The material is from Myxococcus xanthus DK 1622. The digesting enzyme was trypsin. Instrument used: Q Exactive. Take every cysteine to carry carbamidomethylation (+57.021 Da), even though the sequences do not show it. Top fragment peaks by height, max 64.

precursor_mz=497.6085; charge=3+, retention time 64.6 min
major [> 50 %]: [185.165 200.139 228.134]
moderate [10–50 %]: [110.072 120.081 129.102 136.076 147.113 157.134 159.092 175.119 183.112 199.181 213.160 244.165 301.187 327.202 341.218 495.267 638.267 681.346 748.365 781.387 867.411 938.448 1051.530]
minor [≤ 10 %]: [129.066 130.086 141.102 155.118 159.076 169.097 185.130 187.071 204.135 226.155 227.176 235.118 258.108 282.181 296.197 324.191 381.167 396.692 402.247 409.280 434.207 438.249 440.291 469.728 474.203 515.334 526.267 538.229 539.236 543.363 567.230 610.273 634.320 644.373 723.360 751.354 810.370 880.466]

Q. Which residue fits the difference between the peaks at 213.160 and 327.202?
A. A residue mass of 114.043, that of asparagine (N), matches the observed gap of 114.042.

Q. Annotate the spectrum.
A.
147.113,y1+ +K
204.135,y2+ +G
301.187,y3+ +P
438.249,y4+ +H
495.267,y5+ +G
681.346,y6+ +W
867.411,y8+ +GE
434.207,y8++
938.448,y9+ +A
469.728,y9++
1051.530,y10+ +I
526.267,y10++
213.160,b2+ +VL
327.202,b3+ +N
440.291,b4+ +L
129.102,y1-H2O+
130.086,y1-NH3+
396.692,y7-H2O++
185.165,a2+
129.066,AG internal
157.134,IA-CO internal
159.076,GE-CO internal
185.130,IA internal
187.071,GE internal
199.181,LI-CO internal
200.139,LN-CO internal
227.176,LI internal
228.134,LN internal
235.118,HP internal
258.108,AGE internal
341.218,LNL internal
381.167,WGH internal
110.072,Imm-H
159.092,Imm-W

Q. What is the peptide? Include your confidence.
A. VLNLIAGEWGHPGK
Match confidence: confident
Lower-ranked matches: none

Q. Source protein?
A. Aldehyde dehydrogenase family protein (MXAN_2841, Q1D8H1), residues 32 to 45.